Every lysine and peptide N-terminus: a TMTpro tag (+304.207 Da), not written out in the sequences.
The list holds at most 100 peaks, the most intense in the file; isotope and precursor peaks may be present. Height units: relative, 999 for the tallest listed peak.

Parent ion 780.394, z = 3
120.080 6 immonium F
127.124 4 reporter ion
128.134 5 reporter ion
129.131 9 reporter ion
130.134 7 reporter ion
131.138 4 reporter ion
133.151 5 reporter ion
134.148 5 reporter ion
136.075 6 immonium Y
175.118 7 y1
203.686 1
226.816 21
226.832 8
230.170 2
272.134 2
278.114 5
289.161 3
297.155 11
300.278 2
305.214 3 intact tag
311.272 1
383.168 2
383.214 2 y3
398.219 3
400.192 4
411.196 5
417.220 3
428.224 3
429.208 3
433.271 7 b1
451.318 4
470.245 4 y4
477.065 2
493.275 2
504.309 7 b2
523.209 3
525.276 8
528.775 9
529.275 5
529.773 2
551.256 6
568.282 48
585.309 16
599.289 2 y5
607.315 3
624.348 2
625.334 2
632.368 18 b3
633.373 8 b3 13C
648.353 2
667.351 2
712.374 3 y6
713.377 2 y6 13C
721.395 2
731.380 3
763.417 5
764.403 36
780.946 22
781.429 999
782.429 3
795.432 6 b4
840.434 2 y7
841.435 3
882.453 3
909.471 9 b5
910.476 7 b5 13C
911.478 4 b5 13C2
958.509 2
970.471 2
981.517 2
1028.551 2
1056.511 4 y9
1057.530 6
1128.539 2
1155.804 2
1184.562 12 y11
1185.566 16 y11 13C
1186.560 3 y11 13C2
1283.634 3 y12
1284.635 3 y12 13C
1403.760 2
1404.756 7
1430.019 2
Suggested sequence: QAQYNFVGASEQLESAHR 99%
Mods: only the fixed ones | Molecular formula: C95[13C]7H156N28[15N]2O33 | Intensity explained: 12% | Bonds covered: 14 of 17 | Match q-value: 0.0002

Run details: Proteins were cut into peptides with trypsin. Acquisition was done on Orbitrap Fusion Lumos.